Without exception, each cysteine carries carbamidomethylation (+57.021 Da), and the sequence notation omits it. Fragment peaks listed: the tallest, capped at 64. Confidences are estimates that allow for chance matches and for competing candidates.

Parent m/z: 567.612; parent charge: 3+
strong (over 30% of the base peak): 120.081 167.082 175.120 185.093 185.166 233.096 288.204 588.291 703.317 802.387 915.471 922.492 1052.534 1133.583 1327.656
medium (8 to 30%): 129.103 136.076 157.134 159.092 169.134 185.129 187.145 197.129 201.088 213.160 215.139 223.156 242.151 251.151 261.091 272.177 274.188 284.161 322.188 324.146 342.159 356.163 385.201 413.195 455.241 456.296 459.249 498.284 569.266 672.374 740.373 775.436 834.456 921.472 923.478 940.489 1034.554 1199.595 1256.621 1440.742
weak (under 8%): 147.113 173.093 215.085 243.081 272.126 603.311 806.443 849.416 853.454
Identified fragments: y1 175.12; y2 322.19; y3 459.25; y4 588.29; y5 703.32; y6 802.39; y7 915.47; y8 1052.53; y9 1199.60; y10 1256.62; y11 1327.66; y12 1440.74; b2 261.09; b2-H2O 243.08; b3-H2O 356.16; a2 233.10; int(LA-CO) 157.13; int(LA) 185.13; int(LV-CO) 185.17; int(LV) 213.16; int(HL-CO) 223.16; int(LAG) 242.15; int(HL) 251.15; int(GFH) 342.16; int(AGFH) 413.20; int(GFHL) 455.24; imm(F) 120.08
Peptide: EMLAGFHLVDEHFR 0.99
Modified residues: none | Elemental formula: C77H113N21O21S | Cleavages seen: 12 of 13 | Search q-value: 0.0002 | Protein's organism: Streptomyces rimosus | Residues the ladder does not order: E1-M2

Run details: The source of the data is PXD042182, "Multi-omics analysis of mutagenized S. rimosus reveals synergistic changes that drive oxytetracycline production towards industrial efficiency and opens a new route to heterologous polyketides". The sample derives from Streptomyces rimosus subsp. rimosus. The sample: material: cells. Digestion enzyme: trypsin. Instrument of acquisition: Q Exactive HF. Charge deconvolution was applied to those fragments whose charge was readable.